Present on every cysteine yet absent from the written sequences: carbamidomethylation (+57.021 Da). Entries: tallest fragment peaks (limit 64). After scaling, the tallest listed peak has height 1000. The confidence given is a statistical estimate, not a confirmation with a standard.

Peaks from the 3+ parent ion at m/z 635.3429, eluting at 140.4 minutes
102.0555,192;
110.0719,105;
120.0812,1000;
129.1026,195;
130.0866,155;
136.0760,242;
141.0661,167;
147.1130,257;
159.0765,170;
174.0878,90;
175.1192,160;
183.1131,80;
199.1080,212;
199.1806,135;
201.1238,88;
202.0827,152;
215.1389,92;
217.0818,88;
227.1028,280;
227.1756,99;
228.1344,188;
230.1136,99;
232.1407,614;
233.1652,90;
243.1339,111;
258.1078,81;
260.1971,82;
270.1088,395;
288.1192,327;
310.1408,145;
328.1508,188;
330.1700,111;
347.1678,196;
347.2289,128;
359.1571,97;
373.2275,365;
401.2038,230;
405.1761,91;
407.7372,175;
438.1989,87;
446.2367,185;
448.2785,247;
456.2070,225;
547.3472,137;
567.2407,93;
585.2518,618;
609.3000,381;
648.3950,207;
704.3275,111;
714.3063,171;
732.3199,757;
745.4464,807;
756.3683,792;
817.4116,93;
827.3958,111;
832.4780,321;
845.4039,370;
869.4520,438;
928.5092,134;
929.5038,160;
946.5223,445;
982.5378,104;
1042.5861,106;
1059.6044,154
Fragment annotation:
  147.1130 y1 +K
  260.1971 y2 +I
  347.2289 y3 +S
  448.2785 y4 +T
  547.3472 y5 +V
  648.3950 y6 +T
  745.4464 y7 +P
  373.2275 y7++
  832.4780 y8 +S
  946.5223 y9 +N
  1059.6044 y10 +L
  227.1028 b2 +PE
  328.1508 b3 +T
  456.2070 b4 +Q
  585.2518 b5 +E
  732.3199 b6 +F
  845.4039 b7 +I
  129.1026 y1-H2O
  130.0866 y1-NH3
  407.7372 y8-H2O++
  928.5092 y9-H2O
  1042.5861 y10-NH3
  310.1408 b3-H2O
  438.1989 b4-H2O
  567.2407 b5-H2O
  714.3063 b6-H2O
  827.3958 b7-H2O
  199.1080 a2
  704.3275 a6
  817.4116 a7
  174.0878 internal NS-CO
  183.1131 internal TV-H2O
  199.1806 internal IL-CO
  201.1238 internal TV
  202.0827 internal NS
  227.1756 internal IL
  228.1344 internal LN
  230.1136 internal TQ
  258.1078 internal QE
  359.1571 internal ETQ
  405.1761 internal QEF
  102.0555 Imm-E
  120.0812 Imm-F
Peptide matches:
1. PETQEFILNSPTVTSIK (99%)
Modified residues: none | Chemical formula: C85H138N20O29 | Calculated mass: 1902.9939 Da | Bond coverage: 15 of 16 | Protein match: Peroxisomal acyl-coenzyme A oxidase 1 (ACOX1, Q15067) | Neutral mass: 1903.007 Da

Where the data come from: Organism(s): Homo sapiens. The sample: method: Q Exactive, LC-MS/MS. Dissociation method: HCD.